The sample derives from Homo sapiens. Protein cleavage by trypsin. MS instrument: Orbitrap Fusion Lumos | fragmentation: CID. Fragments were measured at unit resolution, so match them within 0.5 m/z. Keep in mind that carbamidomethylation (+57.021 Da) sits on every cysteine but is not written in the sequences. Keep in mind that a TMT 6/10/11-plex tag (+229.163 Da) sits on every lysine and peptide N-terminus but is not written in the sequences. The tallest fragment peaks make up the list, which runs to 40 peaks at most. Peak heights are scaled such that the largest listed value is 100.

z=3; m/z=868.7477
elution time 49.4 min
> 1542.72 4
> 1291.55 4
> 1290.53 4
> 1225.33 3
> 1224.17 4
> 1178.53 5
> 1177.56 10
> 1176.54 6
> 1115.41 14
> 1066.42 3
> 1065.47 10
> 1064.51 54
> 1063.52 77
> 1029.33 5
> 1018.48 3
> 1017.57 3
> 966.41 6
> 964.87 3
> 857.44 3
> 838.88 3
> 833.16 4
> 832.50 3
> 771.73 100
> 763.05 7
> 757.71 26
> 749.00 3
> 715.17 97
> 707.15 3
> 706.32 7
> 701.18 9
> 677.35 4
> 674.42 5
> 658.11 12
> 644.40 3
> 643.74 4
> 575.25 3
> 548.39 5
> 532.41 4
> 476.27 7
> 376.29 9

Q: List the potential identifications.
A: MDVVGTGQCHNIPCEEGDK
Match probability: 99%

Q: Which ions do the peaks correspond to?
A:
376.29	y1
548.39	y3
677.35	y4
966.41	y6
1063.52	y7
532.41	y7²⁺
1176.54	y8
1290.53	y9
476.27	b2
575.25	b3
674.42	b4
832.50	b6
1017.57	b8
1177.56	b9
658.11	b10²⁺
715.17	b11²⁺
771.73	b12²⁺
1115.41	b18²⁺
1064.51	y7 M+1
1178.53	b9 M+1

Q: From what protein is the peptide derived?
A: Gamma-interferon-inducible protein 16 (IFI16, Q16666), residues 343 to 361.

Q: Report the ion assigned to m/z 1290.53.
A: For m/z 1290.53, the assignment is y9: the last 9 residues (NIPCEEGDK), charge 1+.